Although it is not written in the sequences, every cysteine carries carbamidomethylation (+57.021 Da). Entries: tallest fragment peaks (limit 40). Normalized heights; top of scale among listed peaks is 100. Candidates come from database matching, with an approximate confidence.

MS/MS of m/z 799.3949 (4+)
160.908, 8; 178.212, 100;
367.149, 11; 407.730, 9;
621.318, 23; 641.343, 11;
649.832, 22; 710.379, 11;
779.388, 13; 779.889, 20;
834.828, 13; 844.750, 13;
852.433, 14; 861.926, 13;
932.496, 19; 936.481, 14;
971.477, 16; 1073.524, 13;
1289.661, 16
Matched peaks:
- y8, 932.496
- y11++, 621.318
- y12++, 649.832
- y15++, 779.388
- b7, 971.477
- y15++ isotope, 779.889
Assignment: (-17.03)-QVFK(+114.04)ELEFLGWYTTGGPPDPSDIHVHK
P(correct): 0.60
Also possible: none
Observed mass: 3193.550 Da

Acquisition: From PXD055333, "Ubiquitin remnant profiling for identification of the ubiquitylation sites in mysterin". Organism(s): Homo sapiens. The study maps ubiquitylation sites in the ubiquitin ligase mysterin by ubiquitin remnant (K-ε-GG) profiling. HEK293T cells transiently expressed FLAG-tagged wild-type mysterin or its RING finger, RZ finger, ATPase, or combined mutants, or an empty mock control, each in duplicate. The sample: strain: HEK293T; material: cells; genotype: mysterin RZ finger mutant (H4509A) overexpression; extract: K-ε-GG ubiquitin remnant peptide enrichment. Proteolytic enzyme: trypsin. The spectra come from Orbitrap Fusion Lumos, and fragmentation was by HCD.